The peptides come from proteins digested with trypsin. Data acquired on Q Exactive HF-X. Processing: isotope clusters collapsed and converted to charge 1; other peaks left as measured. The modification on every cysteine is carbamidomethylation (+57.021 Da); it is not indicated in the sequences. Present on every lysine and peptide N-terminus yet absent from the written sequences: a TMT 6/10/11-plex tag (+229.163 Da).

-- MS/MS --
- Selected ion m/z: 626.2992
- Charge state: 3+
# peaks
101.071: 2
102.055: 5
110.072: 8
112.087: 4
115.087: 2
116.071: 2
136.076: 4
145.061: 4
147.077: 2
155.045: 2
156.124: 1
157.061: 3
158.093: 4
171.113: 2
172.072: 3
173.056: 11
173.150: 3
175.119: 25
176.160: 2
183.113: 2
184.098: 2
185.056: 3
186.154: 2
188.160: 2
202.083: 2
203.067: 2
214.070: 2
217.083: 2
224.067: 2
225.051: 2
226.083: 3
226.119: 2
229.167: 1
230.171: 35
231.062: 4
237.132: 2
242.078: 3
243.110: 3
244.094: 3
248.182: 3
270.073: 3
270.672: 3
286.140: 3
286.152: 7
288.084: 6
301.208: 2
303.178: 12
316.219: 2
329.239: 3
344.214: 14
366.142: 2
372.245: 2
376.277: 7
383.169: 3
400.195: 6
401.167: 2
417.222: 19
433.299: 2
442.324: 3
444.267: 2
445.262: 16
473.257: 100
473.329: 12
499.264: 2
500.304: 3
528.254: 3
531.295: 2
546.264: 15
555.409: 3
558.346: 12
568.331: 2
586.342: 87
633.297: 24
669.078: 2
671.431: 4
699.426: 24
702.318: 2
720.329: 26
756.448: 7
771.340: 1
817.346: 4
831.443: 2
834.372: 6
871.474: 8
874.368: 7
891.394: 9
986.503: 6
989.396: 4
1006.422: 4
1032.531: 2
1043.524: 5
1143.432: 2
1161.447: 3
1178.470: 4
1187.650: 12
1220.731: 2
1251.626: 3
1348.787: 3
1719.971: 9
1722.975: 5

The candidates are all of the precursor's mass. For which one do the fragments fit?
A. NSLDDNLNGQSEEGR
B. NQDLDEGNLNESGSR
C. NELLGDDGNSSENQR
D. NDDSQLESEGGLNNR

Answer: C

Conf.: 99%
Assignments: 101.071 (Q immonium), 102.055 (E immonium), 112.087 (R-NH3 immonium), 145.061 (int. GD-CO), 158.093 (y1-NH3), 171.113 (int. LG), 172.072 (int. GN), 173.056 (int. GD), 175.119 (y1), 202.083 (int. NS), 203.067 (int. DD-CO), 217.083 (int. SE), 226.083 (int. EN-H2O), 230.171 (intact tag), 231.062 (int. DD), 243.110 (int. NQ), 244.094 (int. EN), 286.140 (int. LGD), 286.152 (y2-NH3), 288.084 (int. GDD), 303.178 (y2), 316.219 (a1), 344.214 (b1), 400.195 (y3-NH3), 401.167 (int. LGDD), 417.222 (y3), 445.262 (a2), 473.257 (b2), 528.254 (y4-H2O), 546.264 (y4), 558.346 (a3), 568.331 (b3-H2O), 586.342 (b3), 633.297 (y5), 671.431 (a4), 699.426 (b4), 702.318 (y6-H2O), 720.329 (y6), 756.448 (b5), 817.346 (y7-NH3), 834.372 (y7), 871.474 (b6), 874.368 (y8-NH3), 891.394 (y8), 986.503 (b7), 989.396 (y9-NH3), 1006.422 (y9), 1043.524 (b8), 1161.447 (y11-NH3), 1178.470 (y11)